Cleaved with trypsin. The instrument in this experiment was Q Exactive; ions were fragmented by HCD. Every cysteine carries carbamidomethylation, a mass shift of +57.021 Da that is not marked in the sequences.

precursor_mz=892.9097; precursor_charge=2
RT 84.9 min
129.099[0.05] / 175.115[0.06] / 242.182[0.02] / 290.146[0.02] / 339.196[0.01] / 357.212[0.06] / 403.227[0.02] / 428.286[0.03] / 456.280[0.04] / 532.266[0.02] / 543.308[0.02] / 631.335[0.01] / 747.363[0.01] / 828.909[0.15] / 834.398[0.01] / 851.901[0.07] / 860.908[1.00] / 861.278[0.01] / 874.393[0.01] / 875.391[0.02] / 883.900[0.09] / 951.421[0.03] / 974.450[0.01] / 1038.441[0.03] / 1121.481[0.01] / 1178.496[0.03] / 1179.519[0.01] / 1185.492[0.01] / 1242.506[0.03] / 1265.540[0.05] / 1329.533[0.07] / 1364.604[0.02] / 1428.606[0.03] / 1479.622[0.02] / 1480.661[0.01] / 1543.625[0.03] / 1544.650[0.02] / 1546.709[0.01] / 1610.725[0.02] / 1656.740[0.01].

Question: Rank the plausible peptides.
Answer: {"KLDVSGM(+15.99)SGNTM(+15.99)EIDR": "99%"}

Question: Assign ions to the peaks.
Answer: 175.115 (y1), 242.182 (b2), 290.146 (y2), 339.196 (b3-18), 357.212 (b3), 403.227 (y3), 428.286 (a4), 456.280 (b4), 532.266 (y4), 543.308 (b5), 747.363 (b7), 834.398 (b8), 860.908 (precursor-64^2), 874.393 (b9-17), 883.900 (precursor-18^2), 951.421 (y8), 974.450 (y9-64), 1038.441 (y9), 1121.481 (y10-64), 1185.492 (y10), 1242.506 (y11), 1265.540 (y12-64), 1329.533 (y12), 1364.604 (b13-18), 1428.606 (y13), 1479.622 (y14-64), 1543.625 (y14), 1610.725 (b15), 1656.740 (y15)

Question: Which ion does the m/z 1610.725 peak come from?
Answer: At m/z 1610.725: b15, corresponding to the first 15 residues (KLDVSGMSGNTMEID), charge 1+.

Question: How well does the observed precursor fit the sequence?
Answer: theoretical_mz=892.9113; error=-1.8 ppm.

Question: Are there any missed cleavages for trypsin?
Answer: The number of missed sites is 1: after K1.